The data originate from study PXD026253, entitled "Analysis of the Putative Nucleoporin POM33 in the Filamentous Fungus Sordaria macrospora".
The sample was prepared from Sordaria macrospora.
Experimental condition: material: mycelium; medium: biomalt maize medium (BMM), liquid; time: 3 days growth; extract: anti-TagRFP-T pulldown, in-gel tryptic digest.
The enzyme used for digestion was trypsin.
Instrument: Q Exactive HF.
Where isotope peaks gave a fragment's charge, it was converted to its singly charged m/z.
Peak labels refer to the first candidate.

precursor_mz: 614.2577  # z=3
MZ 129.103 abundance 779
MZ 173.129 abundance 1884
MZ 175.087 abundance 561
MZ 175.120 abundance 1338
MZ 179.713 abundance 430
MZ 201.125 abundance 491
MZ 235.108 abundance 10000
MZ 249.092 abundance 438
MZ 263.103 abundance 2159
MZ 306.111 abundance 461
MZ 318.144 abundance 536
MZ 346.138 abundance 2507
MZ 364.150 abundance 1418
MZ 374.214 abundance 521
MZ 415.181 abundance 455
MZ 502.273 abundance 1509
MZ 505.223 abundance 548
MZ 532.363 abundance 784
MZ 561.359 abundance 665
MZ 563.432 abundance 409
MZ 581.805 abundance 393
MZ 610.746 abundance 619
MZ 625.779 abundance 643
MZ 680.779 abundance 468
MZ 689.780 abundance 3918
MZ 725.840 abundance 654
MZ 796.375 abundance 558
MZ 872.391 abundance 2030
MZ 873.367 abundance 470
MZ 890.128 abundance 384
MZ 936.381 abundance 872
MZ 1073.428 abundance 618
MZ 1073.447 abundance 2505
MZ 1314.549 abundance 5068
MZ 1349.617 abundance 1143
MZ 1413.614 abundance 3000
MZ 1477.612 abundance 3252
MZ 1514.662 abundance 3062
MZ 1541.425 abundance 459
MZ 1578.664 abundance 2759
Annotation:
173.13,int TV-CO
175.12,y1
201.13,int TV
235.11,a2
263.10,b2
306.11,int SAM(ox)
346.14,b3-H2O
364.15,b3
374.21,y3
502.27,y4
610.75,y10++
680.78,y12-H2O++
689.78,y12++
872.39,y8-CH4SO
936.38,y8
1073.45,y9
1314.55,y12-CH4SO
1413.61,y13-CH4SO
1477.61,y13
1514.66,y14-CH4SO
1578.66,y14
Call: DFTVSAM(ox)HGDM(ox)DQAQR [0.99]
PTMs: oxidation on M7 and oxidation on M11 | Cleavages seen: 9 of 15 | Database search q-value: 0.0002 | Protein: ATP-dependent RNA helicase eIF4A (SMACR_00367, A0A8S8ZRD4) | Observed mass: 1839.751 Da | Stretches of unproven order: D1-F2, S5-A6, G9-D12, A14-Q15